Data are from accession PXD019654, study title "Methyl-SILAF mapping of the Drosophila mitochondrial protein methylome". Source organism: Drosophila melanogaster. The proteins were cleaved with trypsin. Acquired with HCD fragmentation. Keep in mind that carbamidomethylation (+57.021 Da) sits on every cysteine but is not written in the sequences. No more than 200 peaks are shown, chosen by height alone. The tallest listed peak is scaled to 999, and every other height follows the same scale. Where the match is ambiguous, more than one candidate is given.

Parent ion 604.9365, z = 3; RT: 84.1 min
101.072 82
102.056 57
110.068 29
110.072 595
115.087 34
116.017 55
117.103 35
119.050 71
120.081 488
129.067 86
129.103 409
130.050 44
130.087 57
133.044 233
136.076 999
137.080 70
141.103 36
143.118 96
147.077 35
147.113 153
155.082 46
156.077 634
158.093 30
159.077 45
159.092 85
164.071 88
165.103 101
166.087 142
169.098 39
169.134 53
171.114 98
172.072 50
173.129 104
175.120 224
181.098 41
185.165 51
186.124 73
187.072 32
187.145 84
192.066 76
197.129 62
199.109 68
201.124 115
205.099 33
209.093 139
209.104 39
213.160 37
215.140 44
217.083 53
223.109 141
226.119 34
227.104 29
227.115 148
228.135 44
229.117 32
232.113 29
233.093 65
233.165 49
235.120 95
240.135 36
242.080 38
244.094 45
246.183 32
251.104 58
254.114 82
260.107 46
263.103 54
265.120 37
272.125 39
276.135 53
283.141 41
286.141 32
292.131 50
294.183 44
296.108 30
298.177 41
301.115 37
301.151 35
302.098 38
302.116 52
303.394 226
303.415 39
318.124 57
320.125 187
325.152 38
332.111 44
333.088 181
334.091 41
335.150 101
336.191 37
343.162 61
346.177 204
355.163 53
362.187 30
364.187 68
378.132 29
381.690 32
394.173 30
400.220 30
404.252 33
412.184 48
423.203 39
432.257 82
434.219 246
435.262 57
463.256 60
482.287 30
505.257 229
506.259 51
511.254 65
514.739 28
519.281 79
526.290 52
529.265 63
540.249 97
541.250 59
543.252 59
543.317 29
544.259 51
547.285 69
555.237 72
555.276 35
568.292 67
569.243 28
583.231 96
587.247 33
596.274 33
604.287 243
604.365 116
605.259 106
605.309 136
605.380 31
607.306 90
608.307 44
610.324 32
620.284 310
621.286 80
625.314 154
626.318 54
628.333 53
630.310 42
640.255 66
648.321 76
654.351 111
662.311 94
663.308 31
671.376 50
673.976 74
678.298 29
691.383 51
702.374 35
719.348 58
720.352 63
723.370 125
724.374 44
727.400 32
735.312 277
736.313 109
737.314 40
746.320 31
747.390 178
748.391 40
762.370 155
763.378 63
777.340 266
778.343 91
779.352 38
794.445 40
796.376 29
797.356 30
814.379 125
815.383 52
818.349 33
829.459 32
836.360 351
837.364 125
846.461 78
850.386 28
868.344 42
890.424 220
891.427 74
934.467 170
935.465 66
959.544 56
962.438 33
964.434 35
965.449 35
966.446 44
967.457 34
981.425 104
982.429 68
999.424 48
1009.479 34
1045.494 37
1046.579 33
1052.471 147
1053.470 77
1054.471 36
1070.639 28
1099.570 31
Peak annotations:
175.120,y1
335.150,y2
434.219,y3
505.257,y4
620.284,y5
735.312,y6
836.360,y7
999.424,y8
197.129,b2
298.177,b3
526.290,b5
654.351,b6
814.379,b7
158.093,y1-17
318.124,y2-17
818.349,y7-18
796.376,b7-18
797.356,b7-17
169.134,a2
286.141,int DAV
302.098,int DDA
332.111,int TDD
555.276,int PTIDQ
101.072,Q immonium
133.044,C(cam) immonium
136.076,Y immonium
137.080,Y immonium 13C
506.259,y4 13C
621.286,y5 13C
736.313,y6 13C
737.314,y6 13C2
815.383,b7 13C
837.364,y7 13C
Sequence: VPTIDQCYTDDAVCR 0.99
Mods: only the fixed ones
Formula: C74H117N21O28S2
Theoretical neutral mass: 1811.7818 Da
Intensity explained: 25%
Order not shown by the fragments: V1-P2, I4-D5